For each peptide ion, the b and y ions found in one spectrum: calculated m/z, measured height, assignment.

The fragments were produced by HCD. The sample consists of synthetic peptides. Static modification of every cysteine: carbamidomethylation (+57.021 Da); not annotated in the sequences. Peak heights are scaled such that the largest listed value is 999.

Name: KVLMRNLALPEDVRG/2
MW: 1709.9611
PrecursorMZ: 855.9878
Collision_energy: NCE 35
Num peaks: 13
228.171 20 b2
232.140 50 y2
331.209 999 y3
446.236 60 y4
520.326 20 b9^2+
672.331 80 y6
742.406 30 y13^2+
818.472 30 b14^2+
926.560 40 b8
969.536 30 y9
1039.645 80 b9
1083.579 50 y10
1380.767 210 b12

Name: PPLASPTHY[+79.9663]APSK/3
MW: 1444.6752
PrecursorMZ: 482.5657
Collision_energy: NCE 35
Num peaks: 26
147.113 639 y1
195.113 120 b2
234.145 440 y2
308.197 60 b3
331.198 749 y3
379.234 190 b4
391.665 549 y6^2+
401.216 390 b8^2+
402.235 260 y4
442.189 200 y7^2+
466.266 430 b5
490.716 999 y8^2+
522.731 639 b9^2+
534.232 679 y9^2+
558.250 310 b10^2+
569.750 509 y10^2+
626.292 500 y11^2+
645.264 799 y5
664.366 220 b7
674.818 130 y12^2+
782.323 669 y6
883.371 370 y7
980.424 609 y8
1067.456 410 y9
1138.493 400 y10
1251.577 70 y11

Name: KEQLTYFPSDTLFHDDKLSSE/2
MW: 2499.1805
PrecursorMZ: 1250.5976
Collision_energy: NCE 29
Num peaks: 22
258.145 100 b2
386.203 200 b3
499.287 300 b4
563.304 300 y5
600.335 300 b5
678.330 300 y6
763.398 599 b6
793.357 250 y7
910.467 999 b7
930.416 450 y8
969.449 100 b16^2+
1033.497 500 b17^2+
1077.485 200 y9
1090.039 500 b18^2+
1122.029 100 y19^2+
1133.555 300 b19^2+
1177.071 200 b20^2+
1186.550 100 y20^2+
1190.569 50 y10
1209.579 200 b10
1291.616 200 y11
1590.728 200 y14

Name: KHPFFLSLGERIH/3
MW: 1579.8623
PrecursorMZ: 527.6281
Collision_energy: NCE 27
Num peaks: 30
156.077 190 y1
266.161 240 b2
269.161 20 y2
306.167 50 y5^2+
329.179 10 b5^2+
362.709 80 y6^2+
363.214 40 b3
385.721 70 b6^2+
406.225 100 y7^2+
425.262 30 y3
429.237 70 b7^2+
462.767 40 y8^2+
485.779 30 b8^2+
510.282 20 b4
536.301 60 y9^2+
554.305 60 y4
609.835 40 y10^2+
611.326 490 y5
656.862 20 b11^2+
657.351 100 b5
658.362 999 y11^2+
713.404 50 b12^2+
724.410 150 y6
726.891 190 y12^2+
770.435 50 b6
811.442 280 y7
857.467 70 b7
924.526 80 y8
1071.595 90 y9
1218.663 30 y10

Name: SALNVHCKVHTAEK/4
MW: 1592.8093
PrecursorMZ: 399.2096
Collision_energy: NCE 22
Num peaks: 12
147.113 20 y1
159.076 110 b2
403.545 20 y10^3+
441.559 120 y11^3+
448.240 20 y4
479.254 999 y12^3+
486.750 30 y8^2+
502.933 250 y13^3+
555.280 70 y9^2+
585.299 10 y5
604.814 50 y10^2+
661.835 80 y11^2+

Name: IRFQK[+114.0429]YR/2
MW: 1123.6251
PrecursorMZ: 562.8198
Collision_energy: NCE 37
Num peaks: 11
175.119 509 y1
270.192 110 b2
338.182 130 y2
417.261 130 b3
506.278 130 y6^2+
545.319 170 b4
580.320 140 y3
708.379 260 y4
787.457 90 b5
855.447 999 y5
950.521 110 b6

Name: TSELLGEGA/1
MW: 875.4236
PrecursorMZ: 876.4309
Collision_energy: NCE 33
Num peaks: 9
147.076 60 y2
189.087 170 b2
318.130 999 b3
333.140 130 y4
431.214 879 b4
446.225 230 y5
544.298 140 b5
559.309 70 y6
730.362 60 b7